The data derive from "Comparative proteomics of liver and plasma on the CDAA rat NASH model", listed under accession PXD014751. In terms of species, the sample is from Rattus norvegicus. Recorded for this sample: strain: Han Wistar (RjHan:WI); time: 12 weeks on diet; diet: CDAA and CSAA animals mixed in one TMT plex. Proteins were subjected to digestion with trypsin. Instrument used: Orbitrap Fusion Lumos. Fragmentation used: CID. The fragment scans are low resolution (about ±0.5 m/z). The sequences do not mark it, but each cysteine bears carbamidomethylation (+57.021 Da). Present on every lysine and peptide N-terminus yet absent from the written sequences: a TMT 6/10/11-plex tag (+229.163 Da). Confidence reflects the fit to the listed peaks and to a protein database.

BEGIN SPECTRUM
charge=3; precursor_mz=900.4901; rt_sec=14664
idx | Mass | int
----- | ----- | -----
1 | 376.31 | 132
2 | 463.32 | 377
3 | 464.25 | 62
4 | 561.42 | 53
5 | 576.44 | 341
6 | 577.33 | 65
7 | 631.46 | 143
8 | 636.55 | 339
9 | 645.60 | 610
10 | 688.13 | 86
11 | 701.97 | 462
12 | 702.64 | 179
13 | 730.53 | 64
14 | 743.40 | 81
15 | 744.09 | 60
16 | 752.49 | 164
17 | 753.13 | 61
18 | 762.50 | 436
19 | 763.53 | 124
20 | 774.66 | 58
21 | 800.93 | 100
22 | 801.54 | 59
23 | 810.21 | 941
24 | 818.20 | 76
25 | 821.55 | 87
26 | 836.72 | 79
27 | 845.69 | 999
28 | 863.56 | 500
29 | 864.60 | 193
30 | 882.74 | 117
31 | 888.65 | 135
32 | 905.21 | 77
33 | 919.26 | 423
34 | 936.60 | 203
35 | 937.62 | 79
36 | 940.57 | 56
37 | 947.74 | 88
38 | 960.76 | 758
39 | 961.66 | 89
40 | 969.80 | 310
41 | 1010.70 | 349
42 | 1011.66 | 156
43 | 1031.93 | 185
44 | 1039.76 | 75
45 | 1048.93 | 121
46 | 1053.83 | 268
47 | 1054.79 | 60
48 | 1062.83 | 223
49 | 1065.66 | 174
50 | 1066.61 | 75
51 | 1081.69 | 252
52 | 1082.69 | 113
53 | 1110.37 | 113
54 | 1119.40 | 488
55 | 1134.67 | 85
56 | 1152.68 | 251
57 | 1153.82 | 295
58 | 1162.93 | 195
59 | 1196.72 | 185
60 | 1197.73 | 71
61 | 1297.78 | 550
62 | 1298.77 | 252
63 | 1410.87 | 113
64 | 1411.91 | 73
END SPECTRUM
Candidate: AFIFIDESHITDAFTWLSK
Estimated confidence: near certain
Modified residues: only the fixed ones; Molecular formula: C123[13C]8H193N25[15N]2O34; Theoretical neutral mass: 2698.4412 Da; Share of listed intensity explained: 88%; Bond coverage: 15 of 18; Observed mass: 2698.448 Da; Order not fixed by the main ion series: A1-I3, F4-I5
Interpreted peaks:
- 376.31: y1
- 463.32: y2
- 464.25: y2 M+1
- 561.42: b3
- 576.44: y3
- 577.33: y3 M+1
- 636.55: b9-18^2+
- 645.60: b9^2+
- 701.97: b10^2+
- 743.40: b11-18^2+
- 752.49: b11^2+
- 762.50: y4
- 763.53: y4 M+1
- 774.66: y11^2+
- 810.21: b12^2+
- 818.20: y12^2+
- 821.55: b5
- 836.72: b13-18^2+
- 845.69: b13^2+
- 863.56: y5
- 864.60: y5 M+1
- 882.74: y13^2+
- 919.26: b14^2+
- 936.60: b6
- 937.62: b6 M+1
- 960.76: b15-18^2+
- 969.80: b15^2+
- 1010.70: y6
- 1011.66: y6 M+1
- 1053.83: b16-18^2+
- 1062.83: b16^2+
- 1065.66: b7
- 1066.61: b7 M+1
- 1081.69: y7
- 1082.69: y7 M+1
- 1110.37: b17-18^2+
- 1119.40: b17^2+
- 1134.67: b8-18
- 1152.68: b8
- 1153.82: b18-18^2+
- 1162.93: b18^2+
- 1196.72: y8
- 1197.73: y8 M+1
- 1297.78: y9
- 1298.77: y9 M+1
- 1410.87: y10
- 1411.91: y10 M+1